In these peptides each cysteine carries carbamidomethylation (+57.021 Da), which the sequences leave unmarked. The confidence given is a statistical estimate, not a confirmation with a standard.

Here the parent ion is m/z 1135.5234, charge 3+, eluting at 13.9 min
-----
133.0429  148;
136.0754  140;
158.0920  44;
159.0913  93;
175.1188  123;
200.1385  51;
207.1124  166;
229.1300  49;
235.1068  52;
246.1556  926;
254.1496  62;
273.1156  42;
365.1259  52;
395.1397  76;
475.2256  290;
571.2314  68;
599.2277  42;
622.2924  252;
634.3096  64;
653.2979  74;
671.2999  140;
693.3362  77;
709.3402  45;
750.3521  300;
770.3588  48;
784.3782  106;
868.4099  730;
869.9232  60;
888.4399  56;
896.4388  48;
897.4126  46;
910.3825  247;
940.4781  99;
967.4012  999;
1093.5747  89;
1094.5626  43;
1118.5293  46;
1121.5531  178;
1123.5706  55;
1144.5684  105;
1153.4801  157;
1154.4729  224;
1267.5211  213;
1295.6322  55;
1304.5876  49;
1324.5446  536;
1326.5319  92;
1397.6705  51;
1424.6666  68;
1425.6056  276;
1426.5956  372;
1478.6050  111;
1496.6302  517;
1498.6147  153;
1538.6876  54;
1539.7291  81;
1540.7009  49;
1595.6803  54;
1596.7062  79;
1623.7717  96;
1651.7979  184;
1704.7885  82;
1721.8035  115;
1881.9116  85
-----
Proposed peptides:
- AYCGFLRPGVSSENLSAVATGNWGCGAFGGDAR (99%)
Precursor error: +0.6 ppm | Explained intensity: 75% | Backbone bonds with an ion: 24 of 32 | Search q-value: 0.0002
Explained peaks: C(cam) immonium (133.0429), Y immonium (136.0754), y1-NH3 (158.0920), W immonium (159.0913), y1 (175.1188), a2 (207.1124), y2-NH3 (229.1300), b2 (235.1068), y2 (246.1556), internal PGV (254.1496), internal CGF (365.1259), b3 (395.1397), y5 (475.2256), a5 (571.2314), b5 (599.2277), y6 (622.2924), y7 (693.3362), y8 (750.3521), b7 (868.4099), b16^2 (869.9232), b17-H2O^2 (896.4388), y9 (910.3825), y10 (967.4012), b10 (1121.5531), y11 (1153.4801), y12 (1267.5211), b12 (1295.6322), y13 (1324.5446), b13 (1424.6666), y14 (1425.6056), y15-H2O (1478.6050), y15 (1496.6302), b14 (1538.6876), y16 (1595.6803), b15 (1651.7979), b16-NH3 (1721.8035)

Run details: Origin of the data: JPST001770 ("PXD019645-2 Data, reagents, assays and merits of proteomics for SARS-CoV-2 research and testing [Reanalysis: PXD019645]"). Proteins were cut into peptides with trypsin. MS/MS acquired on Orbitrap Fusion Lumos.